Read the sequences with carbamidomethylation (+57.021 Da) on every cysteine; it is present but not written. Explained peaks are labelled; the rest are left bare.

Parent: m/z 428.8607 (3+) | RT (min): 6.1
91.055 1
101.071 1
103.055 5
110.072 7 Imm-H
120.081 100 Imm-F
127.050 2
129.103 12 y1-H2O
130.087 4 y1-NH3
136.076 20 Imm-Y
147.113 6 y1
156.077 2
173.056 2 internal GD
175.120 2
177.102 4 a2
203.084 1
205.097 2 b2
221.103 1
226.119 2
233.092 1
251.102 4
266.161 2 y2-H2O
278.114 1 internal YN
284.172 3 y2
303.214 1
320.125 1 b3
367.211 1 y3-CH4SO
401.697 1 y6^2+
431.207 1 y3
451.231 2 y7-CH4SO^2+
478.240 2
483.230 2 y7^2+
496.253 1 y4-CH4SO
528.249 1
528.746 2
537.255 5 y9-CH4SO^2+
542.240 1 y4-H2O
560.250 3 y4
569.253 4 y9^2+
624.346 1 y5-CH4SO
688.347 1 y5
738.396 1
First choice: FGDYNKEM(ox)HK 99%
Mods: oxidation on M8
Cleavages seen: 9 of 9
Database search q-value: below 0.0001
Source protein: Ezrin (Ezr, P26040)
Protein's organism: Mus musculus
Measured neutral mass: 1283.560 Da
Stretches of unproven order: none

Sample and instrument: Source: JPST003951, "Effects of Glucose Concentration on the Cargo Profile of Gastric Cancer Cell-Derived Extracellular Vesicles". Derived from Mus musculus. Sample details: strain: GAN-KP gastric cancer cells; material: extracellular vesicles from conditioned medium. Digestion was done with trypsin. The instrument was Q Exactive.